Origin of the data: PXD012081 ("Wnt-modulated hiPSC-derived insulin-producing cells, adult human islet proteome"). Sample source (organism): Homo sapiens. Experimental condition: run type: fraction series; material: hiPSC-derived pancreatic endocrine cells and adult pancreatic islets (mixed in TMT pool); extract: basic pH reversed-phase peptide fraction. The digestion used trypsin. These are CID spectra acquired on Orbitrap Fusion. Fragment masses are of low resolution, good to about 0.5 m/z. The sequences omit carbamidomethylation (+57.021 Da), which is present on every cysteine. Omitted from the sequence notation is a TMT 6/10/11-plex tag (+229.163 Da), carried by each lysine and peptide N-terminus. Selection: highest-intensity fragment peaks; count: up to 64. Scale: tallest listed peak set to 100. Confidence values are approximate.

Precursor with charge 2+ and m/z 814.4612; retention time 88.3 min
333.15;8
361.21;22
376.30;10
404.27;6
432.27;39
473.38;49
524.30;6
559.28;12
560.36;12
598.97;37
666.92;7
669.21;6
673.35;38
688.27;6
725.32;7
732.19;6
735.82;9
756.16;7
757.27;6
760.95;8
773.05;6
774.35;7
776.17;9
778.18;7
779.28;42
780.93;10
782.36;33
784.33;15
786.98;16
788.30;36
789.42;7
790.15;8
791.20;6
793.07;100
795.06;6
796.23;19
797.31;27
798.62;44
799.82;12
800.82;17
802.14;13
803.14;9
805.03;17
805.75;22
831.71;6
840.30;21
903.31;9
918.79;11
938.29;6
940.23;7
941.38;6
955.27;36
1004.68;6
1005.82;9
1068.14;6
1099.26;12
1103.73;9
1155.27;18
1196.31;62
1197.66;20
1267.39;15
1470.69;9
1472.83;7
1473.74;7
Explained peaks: 376.30 y1, 473.38 y2, 560.36 y3, 673.35 y4, 788.30 y5, 903.31 y6, 1099.26 y8, 1196.31 y9, 598.97 y9++, 1267.39 y10, 361.21 b1, 432.27 b2, 725.32 b5, 840.30 b6, 955.27 b7, 1155.27 b9, 938.29 b7-NH3, 333.15 a1, 404.27 a2, 789.42 y5 13C
Peptide call: MAPPVDDLSPK
Estimated confidence: 99%
PTMs: only the fixed ones | Share of listed intensity explained: 42% | Bonds covered: 9 of 10 | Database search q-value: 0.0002 | Protein match: PHD finger protein 3 (PHF3, Q92576) | Residues: 1125-1135 | Species: Homo sapiens | Stretches of unproven order: P4-V5